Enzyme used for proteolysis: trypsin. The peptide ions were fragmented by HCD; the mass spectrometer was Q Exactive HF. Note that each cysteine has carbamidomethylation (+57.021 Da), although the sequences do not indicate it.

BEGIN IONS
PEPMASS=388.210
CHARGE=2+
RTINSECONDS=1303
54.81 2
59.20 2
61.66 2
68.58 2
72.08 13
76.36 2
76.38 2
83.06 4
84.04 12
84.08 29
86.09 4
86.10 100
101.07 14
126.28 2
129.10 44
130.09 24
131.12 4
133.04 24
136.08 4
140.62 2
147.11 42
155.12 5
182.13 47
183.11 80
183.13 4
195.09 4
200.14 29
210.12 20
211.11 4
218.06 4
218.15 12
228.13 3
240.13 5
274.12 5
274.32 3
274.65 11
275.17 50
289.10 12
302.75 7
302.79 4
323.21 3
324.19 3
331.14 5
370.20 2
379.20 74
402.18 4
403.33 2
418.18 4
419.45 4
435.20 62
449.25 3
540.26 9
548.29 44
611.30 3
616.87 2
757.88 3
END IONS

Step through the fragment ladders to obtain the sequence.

A precursor at m/z 388.210 with charge 2+ means a neutral mass of 774.405 Da.

y ladder, starting at 19.018 for water plus a proton, read from the C-terminus:
y1 147.11: +128.09 = K
y2 218.15: +71.04 = A
y3 275.17: +57.02 = G
y4 435.20: +160.03 = C(+57.02)
y5 548.29: +113.09 = L/I
Subtracting the last y ion from MH+: 227.12 = a gap consistent with A + R, or L/I + N, or Q + V

Result: [227.12 Da]LCGAK, incomplete where a mass is shown. L is written for L/I.

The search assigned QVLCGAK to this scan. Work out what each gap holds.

The gap of 227.12 is QV, calculated 227.127.
Its calculated mass is 774.406 Da, and the precursor gives 774.405.

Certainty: confident, 99%
Fragment annotation:
72.08 → imm V
84.04 → imm Q-NH3
84.08 → imm K-NH3
86.10 → imm L/I
101.07 → a1
129.10 → y1-H2O
130.09 → y1-NH3
133.04 → imm C(cam)
147.11 → y1
200.14 → a2
210.12 → b2-H2O
211.11 → b2-NH3
218.06 → internal CG
218.15 → y2
228.13 → b2
274.12 → internal LC
274.65 → y5^2
275.17 → y3
289.10 → internal CGA
323.21 → b3-H2O
324.19 → b3-NH3
331.14 → internal LCG
379.20 → precursor-H2O^2
402.18 → internal LCGA
418.18 → y4-NH3
435.20 → y4
540.26 → b5-H2O
548.29 → y5
611.30 → b6-H2O